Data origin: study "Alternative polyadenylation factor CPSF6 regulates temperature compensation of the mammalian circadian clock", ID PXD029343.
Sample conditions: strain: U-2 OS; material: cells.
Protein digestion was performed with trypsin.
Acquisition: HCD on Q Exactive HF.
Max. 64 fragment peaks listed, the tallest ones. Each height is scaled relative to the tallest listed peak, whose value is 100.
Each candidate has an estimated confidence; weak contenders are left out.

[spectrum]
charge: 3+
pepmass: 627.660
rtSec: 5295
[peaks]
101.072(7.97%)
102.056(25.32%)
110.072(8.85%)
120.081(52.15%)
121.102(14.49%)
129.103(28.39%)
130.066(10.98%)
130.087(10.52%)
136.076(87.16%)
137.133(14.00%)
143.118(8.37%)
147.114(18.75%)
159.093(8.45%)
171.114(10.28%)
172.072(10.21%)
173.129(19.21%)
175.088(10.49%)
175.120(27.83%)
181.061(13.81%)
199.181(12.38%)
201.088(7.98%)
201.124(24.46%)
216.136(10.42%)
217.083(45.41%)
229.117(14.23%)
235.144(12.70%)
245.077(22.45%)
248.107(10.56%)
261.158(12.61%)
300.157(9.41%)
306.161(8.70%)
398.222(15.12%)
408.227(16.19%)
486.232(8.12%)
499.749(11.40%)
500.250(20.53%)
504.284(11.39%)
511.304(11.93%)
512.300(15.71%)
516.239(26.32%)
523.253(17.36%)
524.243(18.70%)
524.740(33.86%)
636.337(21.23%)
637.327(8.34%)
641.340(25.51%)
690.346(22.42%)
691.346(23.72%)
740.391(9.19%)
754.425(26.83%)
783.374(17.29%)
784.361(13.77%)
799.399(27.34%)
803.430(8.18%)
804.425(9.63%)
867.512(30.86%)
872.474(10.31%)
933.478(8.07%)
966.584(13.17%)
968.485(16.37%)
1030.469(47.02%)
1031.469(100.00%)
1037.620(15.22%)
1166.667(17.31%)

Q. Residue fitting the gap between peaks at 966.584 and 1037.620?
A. A difference of 71.036 is observed; it matches alanine (A), residue mass 71.037.

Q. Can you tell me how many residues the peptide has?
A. The peptide has 17 residues.

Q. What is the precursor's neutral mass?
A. Neutral mass: 1879.958 Da; formula: (m/z − 1.00728) × 3.

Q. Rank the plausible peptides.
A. DEGNEAVEAVLLESIHR - fairly confident, 90%

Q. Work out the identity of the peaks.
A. imm E (102.06), imm H (110.07), y1 (175.12), a2 (217.08), b2 (245.08), EAV internal (300.16), y4 (512.30), y5 (641.34), y6 (754.43), y7 (867.51), y8 (966.58), y9 (1037.62), y10 (1166.67)

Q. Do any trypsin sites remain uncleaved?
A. No missed sites.

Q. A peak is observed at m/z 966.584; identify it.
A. m/z: 966.584 | Ion: y8 | Description: the last 8 residues (VLLESIHR), charge 1+

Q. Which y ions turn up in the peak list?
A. y1, y4, y5, y6, y7, y8, y9 and y10.

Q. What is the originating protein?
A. Sterile alpha motif domain-containing protein 9 (SAMD9, Q5K651), residues 1061 to 1077.